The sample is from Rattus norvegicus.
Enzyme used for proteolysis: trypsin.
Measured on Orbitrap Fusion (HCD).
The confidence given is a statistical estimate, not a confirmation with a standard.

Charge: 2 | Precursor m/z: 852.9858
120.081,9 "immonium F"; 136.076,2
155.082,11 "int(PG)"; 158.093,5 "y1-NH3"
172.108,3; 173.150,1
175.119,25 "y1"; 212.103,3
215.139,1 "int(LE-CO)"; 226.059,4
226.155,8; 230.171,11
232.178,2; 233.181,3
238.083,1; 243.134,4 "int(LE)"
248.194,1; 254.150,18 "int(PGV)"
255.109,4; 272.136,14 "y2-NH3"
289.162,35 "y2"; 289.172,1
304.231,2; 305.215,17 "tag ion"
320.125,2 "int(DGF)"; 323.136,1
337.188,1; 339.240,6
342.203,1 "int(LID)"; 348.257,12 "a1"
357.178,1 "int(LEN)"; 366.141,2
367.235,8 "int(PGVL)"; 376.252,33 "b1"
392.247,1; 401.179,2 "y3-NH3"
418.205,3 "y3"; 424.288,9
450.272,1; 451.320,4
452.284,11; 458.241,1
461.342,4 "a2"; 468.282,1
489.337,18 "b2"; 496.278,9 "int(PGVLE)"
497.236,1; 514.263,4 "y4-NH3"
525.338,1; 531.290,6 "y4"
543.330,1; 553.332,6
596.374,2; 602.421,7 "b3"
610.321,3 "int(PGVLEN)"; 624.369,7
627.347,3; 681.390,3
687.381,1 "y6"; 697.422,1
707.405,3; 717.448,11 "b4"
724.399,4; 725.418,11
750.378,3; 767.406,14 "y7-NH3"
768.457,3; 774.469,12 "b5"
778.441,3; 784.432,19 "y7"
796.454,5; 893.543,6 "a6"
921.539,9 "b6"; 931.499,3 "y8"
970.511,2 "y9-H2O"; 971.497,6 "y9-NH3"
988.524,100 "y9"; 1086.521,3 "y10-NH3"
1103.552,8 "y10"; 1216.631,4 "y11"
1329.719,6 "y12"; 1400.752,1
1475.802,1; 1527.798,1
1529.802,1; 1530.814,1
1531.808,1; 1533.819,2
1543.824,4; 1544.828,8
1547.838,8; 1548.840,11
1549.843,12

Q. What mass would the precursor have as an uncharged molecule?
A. 1703.957 Da; that is (m/z − 1.00728) times 2.

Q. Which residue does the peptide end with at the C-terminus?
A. The residue is arginine (R).

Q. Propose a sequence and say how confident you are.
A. (tmtpro)-ALIDGFPGVLENR (99%)

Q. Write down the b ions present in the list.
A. b1, b2, b3, b4, b5 and b6.

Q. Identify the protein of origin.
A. Clavesin-1 (Clvs1, A6JFQ6), residues 121 to 133 (shared; other genes: 1).